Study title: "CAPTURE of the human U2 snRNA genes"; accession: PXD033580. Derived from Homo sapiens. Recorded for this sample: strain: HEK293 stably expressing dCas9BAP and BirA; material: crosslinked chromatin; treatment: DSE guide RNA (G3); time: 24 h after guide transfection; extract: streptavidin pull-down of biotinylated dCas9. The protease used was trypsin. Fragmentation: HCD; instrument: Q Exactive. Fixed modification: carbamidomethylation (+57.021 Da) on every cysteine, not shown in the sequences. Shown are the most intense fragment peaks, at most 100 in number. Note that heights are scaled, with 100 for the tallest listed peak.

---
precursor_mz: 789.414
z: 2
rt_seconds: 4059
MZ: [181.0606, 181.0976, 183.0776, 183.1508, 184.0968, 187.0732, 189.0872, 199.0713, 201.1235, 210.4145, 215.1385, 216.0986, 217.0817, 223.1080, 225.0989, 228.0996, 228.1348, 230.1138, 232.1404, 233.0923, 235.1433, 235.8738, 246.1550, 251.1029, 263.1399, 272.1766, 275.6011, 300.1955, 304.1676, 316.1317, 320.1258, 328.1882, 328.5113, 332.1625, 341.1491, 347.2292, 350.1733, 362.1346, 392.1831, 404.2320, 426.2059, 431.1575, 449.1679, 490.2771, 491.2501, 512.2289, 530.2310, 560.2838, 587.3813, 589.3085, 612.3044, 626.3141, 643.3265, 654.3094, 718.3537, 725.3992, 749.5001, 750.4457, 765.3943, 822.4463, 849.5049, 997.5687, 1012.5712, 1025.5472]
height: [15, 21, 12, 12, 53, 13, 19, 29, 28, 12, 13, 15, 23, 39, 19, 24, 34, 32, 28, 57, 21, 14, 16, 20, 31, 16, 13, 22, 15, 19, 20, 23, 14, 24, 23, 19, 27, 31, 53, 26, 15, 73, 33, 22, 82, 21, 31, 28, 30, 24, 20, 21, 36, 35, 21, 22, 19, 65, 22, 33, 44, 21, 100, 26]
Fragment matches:
587.3813 → y4
750.4457 → y5 +Y
849.5049 → y6 +V
1012.5712 → y7 +Y
217.0817 → b2 +ES
199.0713 → b2-H2O
362.1346 → b3-H2O
449.1679 → b4-H2O
189.0872 → a2
332.1625 → internal YSV-H2O
350.1733 → internal YSV
Sequence: ESYSVYVYKVLK(+100.02) - 0.30 / ESYSVYVYK(+100.02)VLK - 0.05
Observed mass: 1576.813 Da